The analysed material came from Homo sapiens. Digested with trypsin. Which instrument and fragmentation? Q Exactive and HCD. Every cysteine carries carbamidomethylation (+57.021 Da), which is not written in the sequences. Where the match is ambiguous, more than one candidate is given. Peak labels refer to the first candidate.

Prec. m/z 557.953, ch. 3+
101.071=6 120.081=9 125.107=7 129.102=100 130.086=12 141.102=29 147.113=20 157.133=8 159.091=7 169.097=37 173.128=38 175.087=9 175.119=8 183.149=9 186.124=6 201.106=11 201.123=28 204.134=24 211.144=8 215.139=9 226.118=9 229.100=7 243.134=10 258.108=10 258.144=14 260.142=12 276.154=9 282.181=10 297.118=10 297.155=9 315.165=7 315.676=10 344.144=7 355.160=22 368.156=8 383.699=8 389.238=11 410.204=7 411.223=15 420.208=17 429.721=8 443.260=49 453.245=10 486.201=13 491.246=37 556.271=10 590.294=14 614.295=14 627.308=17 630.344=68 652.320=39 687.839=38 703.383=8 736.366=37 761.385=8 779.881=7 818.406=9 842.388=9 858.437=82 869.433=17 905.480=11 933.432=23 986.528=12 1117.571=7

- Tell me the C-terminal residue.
  K, that is, lysine.

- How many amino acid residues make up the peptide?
  16 residues.

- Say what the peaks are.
  147.113 [y1] | 204.134 [y2] | 420.208 [y4] | 630.344 [y6] | 315.676 [y6^2] | 761.385 [y7] | 858.437 [y8] | 429.721 [y8^2] | 986.528 [y9] | 1117.571 [y10] | 652.320 [y12^2] | 687.839 [y13^2] | 736.366 [y14^2] | 491.246 [y14^3] | 779.881 [y15^2] | 201.123 [b2] | 129.102 [y1-18] | 130.086 [y1-17] | 186.124 [y2-18] | 315.165 [y3-18] | 258.144 [y5-18^2] | 173.128 [a2] | 141.102 [int. PA-28] | 169.097 [int. PA] | 183.149 [int. PL-28] | 201.106 [int. PM-28] | 211.144 [int. PL] | 226.118 [int. PAG] | 229.100 [int. PM] | 258.108 [int. AGE] | 260.142 [int. MK] | 355.160 [int. PAGE] | 486.201 [int. PAGEM] | 614.295 [int. PAGEMK]

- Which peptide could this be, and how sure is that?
  #1 LSPAGEMKPMPLSEGK	0.99
Likely also present: LEQGQAIDDLM[+15.9949]PAQK/3 at m/z 558.28, with 243.134 [b2] | 443.260 [y4] | 556.271 [b5] | 590.294 [y5] | 627.308 [b6] | 703.383 [y6] | 818.406 [y7] | 933.432 [y8]